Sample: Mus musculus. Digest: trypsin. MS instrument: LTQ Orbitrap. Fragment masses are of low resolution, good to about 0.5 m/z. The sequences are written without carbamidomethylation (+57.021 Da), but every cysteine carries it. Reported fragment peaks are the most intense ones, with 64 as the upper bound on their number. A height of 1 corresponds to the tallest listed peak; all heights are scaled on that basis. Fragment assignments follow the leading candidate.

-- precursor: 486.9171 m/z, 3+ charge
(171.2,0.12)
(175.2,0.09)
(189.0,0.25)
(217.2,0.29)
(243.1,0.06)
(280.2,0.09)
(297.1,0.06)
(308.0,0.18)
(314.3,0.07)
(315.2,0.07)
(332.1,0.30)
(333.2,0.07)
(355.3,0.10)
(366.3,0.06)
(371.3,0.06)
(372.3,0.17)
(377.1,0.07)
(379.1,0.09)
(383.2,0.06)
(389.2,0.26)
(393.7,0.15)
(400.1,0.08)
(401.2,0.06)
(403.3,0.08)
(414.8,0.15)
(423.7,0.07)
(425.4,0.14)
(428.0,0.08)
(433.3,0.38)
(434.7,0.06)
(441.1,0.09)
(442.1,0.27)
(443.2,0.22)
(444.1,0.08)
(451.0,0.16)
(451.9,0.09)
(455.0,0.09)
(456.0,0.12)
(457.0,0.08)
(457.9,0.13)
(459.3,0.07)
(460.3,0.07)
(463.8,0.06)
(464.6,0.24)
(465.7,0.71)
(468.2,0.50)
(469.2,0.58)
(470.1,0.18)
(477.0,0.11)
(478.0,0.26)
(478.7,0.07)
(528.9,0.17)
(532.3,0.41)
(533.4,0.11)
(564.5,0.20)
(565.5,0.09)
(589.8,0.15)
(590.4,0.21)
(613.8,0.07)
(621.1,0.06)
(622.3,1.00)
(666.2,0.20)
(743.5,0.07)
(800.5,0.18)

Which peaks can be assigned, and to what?
175.2 is y1 +R, 532.3 is y4 +PLM(ox), 743.5 is y6 +PN, 372.3 is y6^2+, 800.5 is y7 +G, 528.9 is y9^2+ +KK, 564.5 is y10^2+ +A, 622.3 is y11^2+ +D, 217.2 is b2 +SE, 332.1 is b3 +D, 403.3 is b4 +A, 189.0 is a2, 464.6 is b9^2+ or y8^2+, 533.4 is y4 iso1

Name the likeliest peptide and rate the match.
1. SEDAKKGPNPLM(ox)R	99%